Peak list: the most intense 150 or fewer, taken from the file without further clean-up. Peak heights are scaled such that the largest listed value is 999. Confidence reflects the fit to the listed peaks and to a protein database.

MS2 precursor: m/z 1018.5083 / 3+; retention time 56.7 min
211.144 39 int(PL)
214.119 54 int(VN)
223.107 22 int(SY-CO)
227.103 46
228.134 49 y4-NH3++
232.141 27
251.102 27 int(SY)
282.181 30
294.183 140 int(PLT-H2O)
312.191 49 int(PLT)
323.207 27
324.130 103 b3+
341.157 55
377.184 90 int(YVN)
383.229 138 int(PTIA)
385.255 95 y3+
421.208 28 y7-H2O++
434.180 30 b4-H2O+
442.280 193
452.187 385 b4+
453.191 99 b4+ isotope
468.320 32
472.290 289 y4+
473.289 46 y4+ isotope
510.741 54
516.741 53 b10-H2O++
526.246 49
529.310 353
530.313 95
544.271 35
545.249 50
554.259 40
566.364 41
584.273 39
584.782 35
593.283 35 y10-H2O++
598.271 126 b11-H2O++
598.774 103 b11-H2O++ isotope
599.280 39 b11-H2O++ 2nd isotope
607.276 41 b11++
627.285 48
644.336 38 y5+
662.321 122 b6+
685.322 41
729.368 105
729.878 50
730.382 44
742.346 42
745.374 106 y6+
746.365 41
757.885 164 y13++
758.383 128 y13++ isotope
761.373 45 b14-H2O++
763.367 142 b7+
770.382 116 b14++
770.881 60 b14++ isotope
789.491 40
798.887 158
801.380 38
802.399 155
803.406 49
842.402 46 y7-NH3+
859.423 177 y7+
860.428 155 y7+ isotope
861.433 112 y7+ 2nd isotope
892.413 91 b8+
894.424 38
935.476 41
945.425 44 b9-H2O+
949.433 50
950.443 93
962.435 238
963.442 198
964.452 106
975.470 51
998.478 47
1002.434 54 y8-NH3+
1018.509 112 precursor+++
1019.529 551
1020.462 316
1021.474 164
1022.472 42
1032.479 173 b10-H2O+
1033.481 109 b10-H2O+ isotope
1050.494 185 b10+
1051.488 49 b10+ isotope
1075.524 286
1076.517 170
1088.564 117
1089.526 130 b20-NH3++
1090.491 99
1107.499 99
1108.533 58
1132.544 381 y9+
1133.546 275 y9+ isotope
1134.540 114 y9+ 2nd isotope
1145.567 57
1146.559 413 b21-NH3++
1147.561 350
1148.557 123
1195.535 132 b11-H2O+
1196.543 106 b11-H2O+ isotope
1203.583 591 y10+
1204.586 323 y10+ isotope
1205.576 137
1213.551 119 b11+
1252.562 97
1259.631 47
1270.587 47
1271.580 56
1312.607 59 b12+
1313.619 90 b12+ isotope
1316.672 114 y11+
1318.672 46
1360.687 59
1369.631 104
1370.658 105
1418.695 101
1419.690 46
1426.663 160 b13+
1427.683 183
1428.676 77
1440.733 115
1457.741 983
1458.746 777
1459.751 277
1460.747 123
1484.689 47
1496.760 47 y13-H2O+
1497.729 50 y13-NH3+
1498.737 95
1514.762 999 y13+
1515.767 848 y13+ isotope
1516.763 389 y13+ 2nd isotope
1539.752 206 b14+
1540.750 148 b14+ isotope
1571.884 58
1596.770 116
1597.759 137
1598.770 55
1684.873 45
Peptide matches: {"ADHQPLTEASYVNLPTIALC[+57.0215]NTD[+57.0215]SPLR": "about even, 40%", "ADHQPLTE[+57.0215]ASYVNLPTIALC[+57.0215]NTDSPLR": "less likely, 30%"}
Positional isomers that this scan does not fully resolve.
Neutral mass: 3052.503 Da

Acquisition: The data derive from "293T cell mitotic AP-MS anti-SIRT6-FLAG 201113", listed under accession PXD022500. Sample: Homo sapiens. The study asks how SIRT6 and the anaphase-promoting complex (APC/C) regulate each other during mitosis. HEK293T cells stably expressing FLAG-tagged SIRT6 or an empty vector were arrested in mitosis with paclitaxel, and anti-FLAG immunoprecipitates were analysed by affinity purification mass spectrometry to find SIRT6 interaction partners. Conditions of this sample: strain: HEK293T; material: cells; treatment: paclitaxel (mitotic arrest); time: mitosis; medium: DMEM with 10% fetal bovine serum; extract: anti-FLAG immunoprecipitation, in-gel digest. Protease: trypsin. These are HCD spectra acquired on Q Exactive HF.